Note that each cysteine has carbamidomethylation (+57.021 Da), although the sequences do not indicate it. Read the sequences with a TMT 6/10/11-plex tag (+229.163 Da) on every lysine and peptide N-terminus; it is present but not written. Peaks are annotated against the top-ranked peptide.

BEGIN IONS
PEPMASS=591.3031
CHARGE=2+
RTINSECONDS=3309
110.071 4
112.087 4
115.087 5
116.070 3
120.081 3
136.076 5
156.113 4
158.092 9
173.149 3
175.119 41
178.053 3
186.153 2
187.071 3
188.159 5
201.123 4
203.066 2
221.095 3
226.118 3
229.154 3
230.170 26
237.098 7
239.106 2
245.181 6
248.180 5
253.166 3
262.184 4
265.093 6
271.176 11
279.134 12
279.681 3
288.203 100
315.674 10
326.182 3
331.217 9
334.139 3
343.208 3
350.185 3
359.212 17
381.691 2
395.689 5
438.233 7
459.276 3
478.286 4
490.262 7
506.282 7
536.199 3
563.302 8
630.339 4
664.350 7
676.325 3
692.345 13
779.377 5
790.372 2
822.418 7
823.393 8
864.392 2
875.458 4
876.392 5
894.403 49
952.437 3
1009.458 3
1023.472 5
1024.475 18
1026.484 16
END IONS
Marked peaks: 112.087 = imm. R-NH3, 120.081 = imm. F, 158.092 = y1-NH3, 175.119 = y1, 187.071 = internal-GE, 203.066 = internal-SD, 230.170 = cleaved tag, 271.176 = y2-NH3, 288.203 = y2, 331.217 = a1, 334.139 = internal-FGE, 359.212 = b1, 478.286 = a2, 490.262 = y4, 506.282 = b2, 563.302 = b3, 664.350 = a4, 676.325 = y6, 692.345 = b4, 779.377 = b5, 823.393 = y7, 876.392 = b6-H2O, 894.403 = b6
Possible identities:
* EFGESDLR, probability 99%
Modified residues: only the fixed ones; Molecular formula: C48[13C]4H81N12[15N]O18; Calculated monoisotopic mass: 1180.5927 Da; Error: -0.9 ppm; Cleavages seen: 7 of 7; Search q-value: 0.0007; Species: Homo sapiens; Specificity: one end was not made by the enzyme; Order not shown by the fragments: none

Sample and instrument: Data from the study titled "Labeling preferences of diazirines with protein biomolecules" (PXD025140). Organism: Homo sapiens. Probe-treated SK-N-SH cells UV-irradiated, lysed, biotin-tagged, streptavidin-enriched, on-bead trypsin digestion, TMT labelling, fractionation; nanoLC C18 (PepMap, 120 min gradient), Orbitrap Fusion HCD data-dependent MS/MS. Sample details: strain: SK-N-SH; material: cells; extract: streptavidin enrichment of probe-labelled proteins, tryptic peptides; fraction: fraction 1. Peptides were produced with trypsin as the protease. The measurements used Orbitrap Fusion as the mass spectrometer and HCD for fragmentation.